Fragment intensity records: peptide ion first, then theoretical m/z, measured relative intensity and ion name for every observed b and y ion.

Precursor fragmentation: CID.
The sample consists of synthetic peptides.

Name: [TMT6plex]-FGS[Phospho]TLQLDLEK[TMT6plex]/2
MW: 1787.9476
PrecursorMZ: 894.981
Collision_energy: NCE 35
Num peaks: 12
376.276 4 y1
377.239 2 b1
618.402 4 y3
706.865 5 y10²⁺
733.429 1 y4
815.390 2 b5
846.513 100 y5
943.449 1 b6
974.572 1 y6
1171.560 2 b8
1188.704 4 y8
1413.686 1 b10

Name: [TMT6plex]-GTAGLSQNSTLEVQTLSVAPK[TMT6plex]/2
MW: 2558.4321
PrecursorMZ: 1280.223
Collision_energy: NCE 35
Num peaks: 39
376.276 17 y1
388.239 3 b2
459.276 7 b3
473.328 100 y2
516.298 10 b4
544.366 50 y3
629.382 18 b5
643.434 10 y4
707.429 2 y11²⁺
716.414 10 b6
730.466 37 y5
801.469 1 y13²⁺
843.550 13 y6
844.473 14 b7
922.520 2 y15²⁺
944.598 18 y7
958.516 18 b8
1022.578 1 y17²⁺
1045.548 13 b9
1051.089 2 y18²⁺
1072.656 22 y8
1086.607 2 y19²⁺
1137.131 1 y20²⁺
1146.595 17 b10
1171.725 23 y9
1259.679 22 b11
1300.767 10 y10
1388.722 51 b12
1413.851 7 y11
1487.790 52 b13
1514.899 9 y12
1601.931 10 y13
1615.849 24 b14
1715.974 9 y14
1716.897 21 b15
1829.981 31 b16
1844.033 4 y15
1917.013 15 b17
1931.065 9 y16

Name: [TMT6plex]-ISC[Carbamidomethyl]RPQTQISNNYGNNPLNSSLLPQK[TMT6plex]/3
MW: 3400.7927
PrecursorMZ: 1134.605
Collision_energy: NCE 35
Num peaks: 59
343.254 1 b1
376.276 14 y1
430.286 2 b2
486.268 1 b6²⁺
504.334 3 y2
558.335 1 y8²⁺
590.317 2 b3
600.821 7 b8²⁺
601.387 100 y3
614.877 1 y9²⁺
657.364 2 b9²⁺
663.403 3 y10²⁺
700.880 2 b10²⁺
714.471 26 y4
720.425 1 y11²⁺
746.418 7 b4
757.901 4 b11²⁺
814.922 15 b12²⁺
827.555 10 y5
843.471 2 b5
887.488 5 y14²⁺
896.454 8 b13²⁺
914.587 16 y6
924.965 5 b14²⁺
944.510 2 y15²⁺
971.529 6 b6
981.986 23 b15²⁺
1001.619 23 y7
1039.008 66 b16²⁺
1045.047 4 y17²⁺
1072.577 8 b7
1087.534 9 b17²⁺
1101.589 5 y18²⁺
1115.662 13 y8
1144.076 5 b18²⁺
1165.619 3 y19²⁺
1201.098 35 b19²⁺
1216.143 2 y20²⁺
1228.746 4 y9
1244.614 15 b20²⁺
1280.172 18 y21²⁺
1288.130 11 b21²⁺
1313.720 13 b9
1325.799 20 y10
1328.698 3 y22²⁺
1344.672 37 b22²⁺
1401.214 72 b23²⁺
1406.749 2 y23²⁺
1439.842 3 y11
1486.764 2 y24²⁺
1513.769 6 b25²⁺
1514.795 8 b11
1530.280 10 y25²⁺
1553.885 1 y12
1610.906 5 y13
1628.838 5 b12
1791.901 3 b13
1848.922 2 b14
1962.965 2 b15

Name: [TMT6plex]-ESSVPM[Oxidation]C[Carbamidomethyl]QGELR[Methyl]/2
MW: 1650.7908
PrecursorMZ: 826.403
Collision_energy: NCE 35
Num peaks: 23
302.219 24 y2
359.213 18 b1
446.245 10 b2
488.283 4 y4
510.734 1 y8²⁺
533.277 34 b3
603.784 2 y10²⁺
616.341 4 y5
632.345 100 b4
647.300 2 y11²⁺
729.398 3 b5
776.372 9 y6
876.433 4 b6
923.407 2 y7
1020.460 81 y8
1036.464 2 b7
1119.529 6 y9
1164.523 4 b8
1206.561 6 y10
1221.544 2 b9
1293.593 14 y11
1350.587 21 b10
1463.671 7 b11

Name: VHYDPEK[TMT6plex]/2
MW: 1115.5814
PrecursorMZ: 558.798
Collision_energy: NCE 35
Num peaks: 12
237.135 43 b2
359.203 1 y4²⁺
376.276 8 y1
400.198 32 b3
440.734 2 y5²⁺
505.318 6 y2
509.264 36 y6²⁺
515.225 67 b4
602.371 100 y3
717.398 36 y4
741.320 3 b6
880.461 82 y5